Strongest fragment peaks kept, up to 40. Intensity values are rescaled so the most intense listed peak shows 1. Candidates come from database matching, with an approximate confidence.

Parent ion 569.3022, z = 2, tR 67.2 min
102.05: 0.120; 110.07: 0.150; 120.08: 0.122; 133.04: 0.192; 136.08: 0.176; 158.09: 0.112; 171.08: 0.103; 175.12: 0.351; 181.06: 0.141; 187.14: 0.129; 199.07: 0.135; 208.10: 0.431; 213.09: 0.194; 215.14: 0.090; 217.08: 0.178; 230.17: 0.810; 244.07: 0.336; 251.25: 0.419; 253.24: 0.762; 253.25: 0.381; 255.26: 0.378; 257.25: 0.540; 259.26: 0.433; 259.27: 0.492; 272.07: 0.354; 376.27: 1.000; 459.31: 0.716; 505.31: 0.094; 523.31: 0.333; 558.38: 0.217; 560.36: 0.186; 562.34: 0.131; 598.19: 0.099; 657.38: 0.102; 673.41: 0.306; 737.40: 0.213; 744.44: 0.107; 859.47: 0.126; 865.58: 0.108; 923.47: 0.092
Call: LTDADVM(+15.99)K(+229.16)
How sure: 0.99
Molecular formula: C45[13C]4H85N10[15N]O17S
Precursor error: -4.5 ppm
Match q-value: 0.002
Source protein: ATP synthase subunit alpha (MGAL_10B056553, A0A8B6CRC1)
Taxon: Mytilus galloprovincialis
Precursor neutral mass: 1136.590 Da
Residues whose order the peaks leave open: L1-T2, D3-A4, D5-V6
Peak annotations: 376.27 y1, 230.17 intact tag, 459.31 y2-CH4SO, 523.31 y2, 673.41 y4-CH4SO, 558.38 y3-CH4SO, 737.40 y4, 187.14 a2, 859.47 y6-CH4SO, 744.44 y5-CH4SO, 923.47 y6, 215.14 b2

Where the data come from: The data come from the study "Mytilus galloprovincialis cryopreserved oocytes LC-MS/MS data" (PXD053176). This sample is of Mytilus galloprovincialis origin. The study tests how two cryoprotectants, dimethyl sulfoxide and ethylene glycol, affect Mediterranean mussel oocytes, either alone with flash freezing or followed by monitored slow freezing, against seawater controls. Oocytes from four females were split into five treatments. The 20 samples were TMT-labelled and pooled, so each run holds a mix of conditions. The sample: material: oocytes; multiplexed conditions: seawater control, DMSO 1.5 M, ethylene glycol 1.5 M, each cryoprotectant with flash freezing or monitored slow freezing; fraction: 1. The peptides come from proteins digested with trypsin. Instrument: LTQ Orbitrap Elite.